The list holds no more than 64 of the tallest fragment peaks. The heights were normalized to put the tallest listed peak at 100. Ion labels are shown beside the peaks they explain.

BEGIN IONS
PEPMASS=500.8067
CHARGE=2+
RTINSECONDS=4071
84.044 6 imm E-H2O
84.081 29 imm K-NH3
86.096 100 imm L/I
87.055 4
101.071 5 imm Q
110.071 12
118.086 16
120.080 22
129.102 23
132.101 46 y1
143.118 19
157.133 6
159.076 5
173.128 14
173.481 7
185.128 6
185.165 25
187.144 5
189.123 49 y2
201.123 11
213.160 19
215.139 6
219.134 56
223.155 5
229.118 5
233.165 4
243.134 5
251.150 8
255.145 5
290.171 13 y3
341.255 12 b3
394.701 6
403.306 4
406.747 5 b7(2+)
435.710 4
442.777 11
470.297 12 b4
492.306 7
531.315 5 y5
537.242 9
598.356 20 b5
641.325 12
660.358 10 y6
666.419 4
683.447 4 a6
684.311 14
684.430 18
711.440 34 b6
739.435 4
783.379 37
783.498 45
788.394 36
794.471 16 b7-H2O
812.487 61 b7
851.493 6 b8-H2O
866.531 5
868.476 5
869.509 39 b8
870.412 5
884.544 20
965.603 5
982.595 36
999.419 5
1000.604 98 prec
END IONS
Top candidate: KLVEQLTGL
Match probability: 0.99
Next best: none in contention
Modified residues: none | Precursor error: +2.4 ppm | Matched intensity: 49% | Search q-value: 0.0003 | Protein: HEAT repeat-containing protein 5B (HEATR5B, Q9P2D3) | Position in protein: 51-59 | Species: Homo sapiens | Observed mass: 999.599 Da

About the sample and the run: Sample from Homo sapiens. Proteolytic digestion was not part of the sample preparation. Measured on Orbitrap Fusion.